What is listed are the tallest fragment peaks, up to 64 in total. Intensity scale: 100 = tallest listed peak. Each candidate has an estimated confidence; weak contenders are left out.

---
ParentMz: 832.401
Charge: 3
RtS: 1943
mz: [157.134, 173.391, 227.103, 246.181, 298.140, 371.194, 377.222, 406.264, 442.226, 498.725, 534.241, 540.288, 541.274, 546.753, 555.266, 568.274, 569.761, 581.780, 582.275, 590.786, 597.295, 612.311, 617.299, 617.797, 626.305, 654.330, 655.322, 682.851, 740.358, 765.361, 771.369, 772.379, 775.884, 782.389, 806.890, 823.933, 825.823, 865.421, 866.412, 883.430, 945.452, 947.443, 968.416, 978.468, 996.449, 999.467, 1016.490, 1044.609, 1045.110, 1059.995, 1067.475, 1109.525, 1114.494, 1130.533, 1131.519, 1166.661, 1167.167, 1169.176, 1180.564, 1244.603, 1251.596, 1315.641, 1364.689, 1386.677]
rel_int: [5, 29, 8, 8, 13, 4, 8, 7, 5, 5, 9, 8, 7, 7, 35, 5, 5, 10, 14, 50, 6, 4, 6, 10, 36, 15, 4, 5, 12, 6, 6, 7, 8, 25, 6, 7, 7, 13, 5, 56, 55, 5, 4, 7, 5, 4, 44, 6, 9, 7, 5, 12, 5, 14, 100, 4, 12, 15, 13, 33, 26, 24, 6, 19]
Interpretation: unidentified
Precursor neutral mass: 2494.181 Da

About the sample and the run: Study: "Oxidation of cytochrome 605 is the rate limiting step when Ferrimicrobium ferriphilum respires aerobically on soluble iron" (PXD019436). Origin (species): Ferrimicrobium acidiphilum DSM 19497. Sample details: run type: fraction series; strain: DSM 19497; material: cells; fraction: basic reverse phase fraction 10. The digest was prepared with trypsin. Run on Orbitrap Fusion, fragmented with HCD.